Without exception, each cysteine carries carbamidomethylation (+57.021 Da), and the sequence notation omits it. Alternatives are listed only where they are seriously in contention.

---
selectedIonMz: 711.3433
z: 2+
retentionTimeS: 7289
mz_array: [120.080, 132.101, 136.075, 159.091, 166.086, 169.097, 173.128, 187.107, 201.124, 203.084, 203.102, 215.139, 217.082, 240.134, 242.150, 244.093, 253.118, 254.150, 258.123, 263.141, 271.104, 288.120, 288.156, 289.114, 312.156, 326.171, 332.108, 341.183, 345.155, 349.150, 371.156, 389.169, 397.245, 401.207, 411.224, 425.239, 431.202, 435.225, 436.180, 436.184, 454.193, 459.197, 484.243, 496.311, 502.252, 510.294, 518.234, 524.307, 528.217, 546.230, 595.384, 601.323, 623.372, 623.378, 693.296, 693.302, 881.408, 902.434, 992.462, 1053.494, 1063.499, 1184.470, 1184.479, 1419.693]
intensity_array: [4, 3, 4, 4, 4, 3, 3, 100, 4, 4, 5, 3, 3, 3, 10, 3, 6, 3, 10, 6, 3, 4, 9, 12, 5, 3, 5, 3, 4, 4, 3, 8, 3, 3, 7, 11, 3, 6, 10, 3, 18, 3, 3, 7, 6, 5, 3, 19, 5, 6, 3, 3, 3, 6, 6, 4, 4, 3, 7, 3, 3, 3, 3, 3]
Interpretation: TTGEIVFDEAATPA [very high]
Mods: none
Monoisotopic mass: 1420.6722 Da
Mass error: -0.1 ppm
Bond coverage: 8 of 13
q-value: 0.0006
Measured neutral mass: 1420.672 Da
Specificity: one end was not made by the enzyme
Ion assignments:
- F immonium, 120.080
- y2-H2O+, 169.097
- y2+, 187.107
- b2+, 203.102
- internal TGE, 288.120
- y3+, 288.156
- y4-H2O+, 341.183
- b4-H2O+, 371.156
- b4+, 389.169
- internal TGEI, 401.207
- b5-H2O+, 484.243
- b5+, 502.252
- b6+, 601.323
- y9-H2O+, 902.434
- b9+, 992.462
- b10+, 1063.499

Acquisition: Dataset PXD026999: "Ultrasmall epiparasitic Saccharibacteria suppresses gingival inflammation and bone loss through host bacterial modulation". Sample: Schaalia odontolytica. The sample: material: cell wall; medium: brain heart infusion (BHI) broth; time: 24 h growth; extract: mutanolysin-released cell wall proteins. Peptides were produced with trypsin as the protease. These spectra were measured on Orbitrap Fusion.